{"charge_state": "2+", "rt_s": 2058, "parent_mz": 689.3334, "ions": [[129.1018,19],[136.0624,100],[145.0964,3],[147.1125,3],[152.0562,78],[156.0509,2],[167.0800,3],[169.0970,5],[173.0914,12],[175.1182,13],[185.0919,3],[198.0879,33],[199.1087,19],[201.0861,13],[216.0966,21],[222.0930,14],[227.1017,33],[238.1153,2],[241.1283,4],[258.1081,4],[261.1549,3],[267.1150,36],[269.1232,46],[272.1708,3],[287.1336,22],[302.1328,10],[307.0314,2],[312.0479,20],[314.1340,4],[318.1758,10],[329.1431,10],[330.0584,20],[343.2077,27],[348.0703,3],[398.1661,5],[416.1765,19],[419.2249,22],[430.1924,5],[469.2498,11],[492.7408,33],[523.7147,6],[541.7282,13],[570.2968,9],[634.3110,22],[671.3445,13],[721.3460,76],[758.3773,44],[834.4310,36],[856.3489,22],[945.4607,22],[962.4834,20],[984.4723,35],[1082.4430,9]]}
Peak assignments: 147.1125 -> y_1 | 261.1549 -> y_2 | 318.1758 -> y_3 | 419.2249 -> y_4 | 634.3110 -> y_6 | 721.3460 -> y_7 | 834.4310 -> y_8 | 962.4834 -> y_9 | 216.0966 -> b_2 | 287.1336 -> b_3 | 416.1765 -> b_4 | 129.1018 -> y_1-H2O | 945.4607 -> y_9-NH3 | 198.0879 -> b_2-H2O | 269.1232 -> b_3-H2O | 398.1661 -> b_4-H2O | 302.1328 -> TAE internal | 329.1431 -> AEQ internal | 430.1924 -> TAEQ internal
Peptide: [+43.0058]-ATAEQISSQTGNK
Confidence: fairly high
Other contenders: -
Monoisotopic mass: 1376.6532 Da
Matched intensity: 40%
Bonds covered: 10 of 12
Measured neutral mass: 1376.652 Da
Residues the ladder does not order: A1-T2, S8-Q9

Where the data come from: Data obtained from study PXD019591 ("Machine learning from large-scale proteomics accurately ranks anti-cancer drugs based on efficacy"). The sample was prepared from Homo sapiens. Sample details: material: cancer cell line. Enzyme: trypsin. What were the spectra measured on? Q Exactive Plus.